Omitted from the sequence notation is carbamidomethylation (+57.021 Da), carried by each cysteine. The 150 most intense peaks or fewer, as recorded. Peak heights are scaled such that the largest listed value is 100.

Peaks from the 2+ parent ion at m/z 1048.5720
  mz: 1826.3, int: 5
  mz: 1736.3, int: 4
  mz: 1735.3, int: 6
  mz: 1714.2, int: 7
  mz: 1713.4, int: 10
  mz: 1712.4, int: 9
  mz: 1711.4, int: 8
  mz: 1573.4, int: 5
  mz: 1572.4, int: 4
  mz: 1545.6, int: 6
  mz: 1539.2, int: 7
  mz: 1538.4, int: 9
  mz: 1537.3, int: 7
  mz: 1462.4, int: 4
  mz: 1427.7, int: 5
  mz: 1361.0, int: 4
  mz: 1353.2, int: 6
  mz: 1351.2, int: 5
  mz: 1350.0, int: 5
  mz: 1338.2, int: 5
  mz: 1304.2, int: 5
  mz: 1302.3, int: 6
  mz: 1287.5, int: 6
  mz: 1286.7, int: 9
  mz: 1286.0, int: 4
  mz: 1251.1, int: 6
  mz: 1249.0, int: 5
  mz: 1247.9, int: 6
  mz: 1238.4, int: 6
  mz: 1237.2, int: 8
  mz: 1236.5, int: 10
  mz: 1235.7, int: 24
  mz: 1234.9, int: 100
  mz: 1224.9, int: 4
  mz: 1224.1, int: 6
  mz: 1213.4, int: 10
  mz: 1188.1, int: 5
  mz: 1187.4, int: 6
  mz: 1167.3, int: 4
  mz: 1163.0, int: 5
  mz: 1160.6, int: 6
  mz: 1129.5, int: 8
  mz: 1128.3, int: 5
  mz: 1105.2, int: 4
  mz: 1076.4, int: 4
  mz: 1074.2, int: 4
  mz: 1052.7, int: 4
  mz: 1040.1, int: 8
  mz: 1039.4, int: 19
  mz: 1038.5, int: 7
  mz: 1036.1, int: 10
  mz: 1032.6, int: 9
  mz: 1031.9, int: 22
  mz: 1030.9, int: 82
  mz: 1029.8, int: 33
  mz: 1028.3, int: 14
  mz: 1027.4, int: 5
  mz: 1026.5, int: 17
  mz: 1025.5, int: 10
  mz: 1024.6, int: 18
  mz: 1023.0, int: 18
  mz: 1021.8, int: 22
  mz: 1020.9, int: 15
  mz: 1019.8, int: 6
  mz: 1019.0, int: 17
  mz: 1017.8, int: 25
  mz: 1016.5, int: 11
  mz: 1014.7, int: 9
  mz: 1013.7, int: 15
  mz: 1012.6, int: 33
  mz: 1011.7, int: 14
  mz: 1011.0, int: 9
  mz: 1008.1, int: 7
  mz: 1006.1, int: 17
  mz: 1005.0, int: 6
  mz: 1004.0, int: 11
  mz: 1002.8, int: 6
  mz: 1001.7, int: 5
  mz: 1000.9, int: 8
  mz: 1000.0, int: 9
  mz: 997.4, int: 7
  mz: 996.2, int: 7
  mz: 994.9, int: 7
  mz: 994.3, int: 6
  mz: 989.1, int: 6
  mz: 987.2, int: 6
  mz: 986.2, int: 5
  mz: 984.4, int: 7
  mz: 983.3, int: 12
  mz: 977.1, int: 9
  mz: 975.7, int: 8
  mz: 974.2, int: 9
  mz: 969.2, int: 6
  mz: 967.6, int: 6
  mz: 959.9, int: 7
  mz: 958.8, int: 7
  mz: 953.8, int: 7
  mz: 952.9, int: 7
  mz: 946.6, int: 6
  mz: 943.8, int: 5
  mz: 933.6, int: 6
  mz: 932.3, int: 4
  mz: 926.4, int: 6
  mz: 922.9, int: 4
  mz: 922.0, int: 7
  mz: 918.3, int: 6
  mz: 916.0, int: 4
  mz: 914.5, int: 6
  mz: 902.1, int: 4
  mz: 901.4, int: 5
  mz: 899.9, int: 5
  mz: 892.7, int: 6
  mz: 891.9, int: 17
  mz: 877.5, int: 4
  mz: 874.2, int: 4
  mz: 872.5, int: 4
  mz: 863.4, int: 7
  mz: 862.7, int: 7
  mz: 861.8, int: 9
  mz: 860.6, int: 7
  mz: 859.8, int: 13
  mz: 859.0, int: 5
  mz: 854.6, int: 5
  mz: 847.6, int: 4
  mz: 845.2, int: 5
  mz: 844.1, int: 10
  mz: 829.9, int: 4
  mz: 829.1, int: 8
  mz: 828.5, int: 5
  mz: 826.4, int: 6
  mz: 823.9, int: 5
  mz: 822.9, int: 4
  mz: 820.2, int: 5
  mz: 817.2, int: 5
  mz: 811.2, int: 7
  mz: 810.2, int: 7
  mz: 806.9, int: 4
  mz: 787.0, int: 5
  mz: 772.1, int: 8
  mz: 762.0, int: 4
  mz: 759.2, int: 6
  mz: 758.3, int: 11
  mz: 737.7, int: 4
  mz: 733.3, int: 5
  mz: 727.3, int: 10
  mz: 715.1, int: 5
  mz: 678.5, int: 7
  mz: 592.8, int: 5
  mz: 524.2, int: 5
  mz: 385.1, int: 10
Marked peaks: 524.2 = y4+; 810.2 = y7+; 385.1 = b3+; 758.3 = b6+; 1187.4 = b10+; 1286.7 = b11+; 975.7 = b17++; 1039.4 = p-H2O++; 759.2 = b6+ isotope; 1287.5 = b11+ isotope
Sequences that fit: {"LRDPYITTLNVSQAYTLK": "90%"}
Modifications: none | Molecular formula: C95H154N24O29 | Intensity explained: 6% | Bond coverage: 6 of 17 | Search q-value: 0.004 | Precursor neutral mass: 2095.129 Da | Residues the ladder does not order: L1-D3, P4-I6, T7-N10, S12-A14, Y15-L17

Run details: The peptides come from proteins digested with trypsin. Ion dissociation was performed by CID. Fragment m/z values are accurate only to about 0.5.